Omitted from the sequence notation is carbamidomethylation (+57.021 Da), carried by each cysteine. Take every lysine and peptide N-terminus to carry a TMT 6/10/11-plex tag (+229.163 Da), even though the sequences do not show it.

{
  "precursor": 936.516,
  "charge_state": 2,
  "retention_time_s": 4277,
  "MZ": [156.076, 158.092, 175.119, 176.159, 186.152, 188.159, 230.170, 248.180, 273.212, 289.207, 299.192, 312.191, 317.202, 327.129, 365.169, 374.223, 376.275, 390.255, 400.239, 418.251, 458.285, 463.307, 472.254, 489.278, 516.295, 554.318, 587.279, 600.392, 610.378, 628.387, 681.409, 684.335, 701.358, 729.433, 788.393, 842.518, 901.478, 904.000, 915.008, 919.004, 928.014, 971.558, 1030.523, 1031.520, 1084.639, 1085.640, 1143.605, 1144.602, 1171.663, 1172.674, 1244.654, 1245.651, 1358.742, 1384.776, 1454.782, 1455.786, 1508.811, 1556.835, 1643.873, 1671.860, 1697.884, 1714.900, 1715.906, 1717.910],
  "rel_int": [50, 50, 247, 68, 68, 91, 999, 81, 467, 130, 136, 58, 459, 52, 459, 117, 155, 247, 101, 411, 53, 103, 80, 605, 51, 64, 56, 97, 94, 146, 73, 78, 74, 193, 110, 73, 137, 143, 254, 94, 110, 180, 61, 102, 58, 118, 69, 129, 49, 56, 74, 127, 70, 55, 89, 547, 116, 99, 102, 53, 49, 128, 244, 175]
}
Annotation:
mz,ion
158.092,y1-NH3
175.119,y1
230.170,tag ion
289.207,a1
312.191,internal TPL
317.202,b1
327.129,internal PDN
390.255,a2
400.239,b2-H2O
418.251,b2
472.254,y4-NH3
489.278,y4
554.318,internal PLTLE
587.279,y5-NH3
600.392,a4
610.378,b4-H2O
628.387,b4
684.335,y6-NH3
701.358,y6
729.433,b5
788.393,y7
842.518,b6
901.478,y8
928.014,p-NH3^2+
971.558,b7
1030.523,y9
1084.639,b8
1143.605,y10
1171.663,b9
1172.674,b9 13C
1244.654,y11
1454.782,y13
Peptide: STPLTLEISPDNSLR (0.99)
Chemical formula: C78[13C]4H139N20[15N]O28 | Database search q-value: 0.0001

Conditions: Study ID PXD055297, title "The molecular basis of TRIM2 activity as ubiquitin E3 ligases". Species in the dataset: Homo sapiens and Mus musculus. Sample details: method: TMT isobaric labelling, high pH reversed-phase fractionation, nanoLC-MS/MS DDA; fraction: fraction 11. Proteolysis: trypsin. Spectra were acquired by HCD fragmentation.